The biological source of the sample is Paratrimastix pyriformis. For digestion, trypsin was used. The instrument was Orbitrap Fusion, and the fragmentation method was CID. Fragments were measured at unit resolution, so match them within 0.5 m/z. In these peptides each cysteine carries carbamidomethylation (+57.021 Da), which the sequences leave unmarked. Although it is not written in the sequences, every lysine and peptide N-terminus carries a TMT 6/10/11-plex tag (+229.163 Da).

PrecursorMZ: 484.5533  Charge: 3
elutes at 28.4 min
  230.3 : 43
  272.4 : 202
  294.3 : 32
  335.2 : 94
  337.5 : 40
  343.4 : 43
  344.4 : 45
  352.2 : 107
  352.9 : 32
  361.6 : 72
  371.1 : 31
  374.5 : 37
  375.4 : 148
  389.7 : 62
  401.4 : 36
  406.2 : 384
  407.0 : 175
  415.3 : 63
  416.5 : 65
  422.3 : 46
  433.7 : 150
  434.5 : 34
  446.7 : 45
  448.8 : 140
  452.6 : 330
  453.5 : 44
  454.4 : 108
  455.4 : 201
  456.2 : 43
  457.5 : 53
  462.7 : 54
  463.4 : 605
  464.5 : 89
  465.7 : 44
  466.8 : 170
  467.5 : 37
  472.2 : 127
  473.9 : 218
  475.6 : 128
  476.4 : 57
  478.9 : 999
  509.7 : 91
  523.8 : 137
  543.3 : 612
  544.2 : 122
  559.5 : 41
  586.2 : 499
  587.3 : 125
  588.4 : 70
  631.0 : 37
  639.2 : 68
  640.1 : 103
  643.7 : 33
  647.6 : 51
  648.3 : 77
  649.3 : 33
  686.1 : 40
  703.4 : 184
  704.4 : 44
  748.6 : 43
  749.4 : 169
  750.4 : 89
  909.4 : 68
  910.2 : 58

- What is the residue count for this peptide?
  Residues: 10.

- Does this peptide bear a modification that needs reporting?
  No, none.

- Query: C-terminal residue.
  R, arginine.

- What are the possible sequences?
  NAGNYCHACR
Match confidence: confident

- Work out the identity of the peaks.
  272.4 (y4++), 335.2 (y2+), 352.2 (y5++), 375.4 (b5++), 406.2 (y3+), 415.3 (b2+), 433.7 (y6++), 455.4 (b6++ or b3-NH3+), 472.2 (b3+), 478.9 (precursor-H2O+++), 523.8 (b7++), 543.3 (y4+), 544.2 (y4+ isotope), 586.2 (b4+), 587.3 (b4+ isotope), 703.4 (y5+), 704.4 (y5+ isotope), 749.4 (b5+), 750.4 (b5+ isotope), 909.4 (b6+)

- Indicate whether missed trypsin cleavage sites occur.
  Zero missed sites.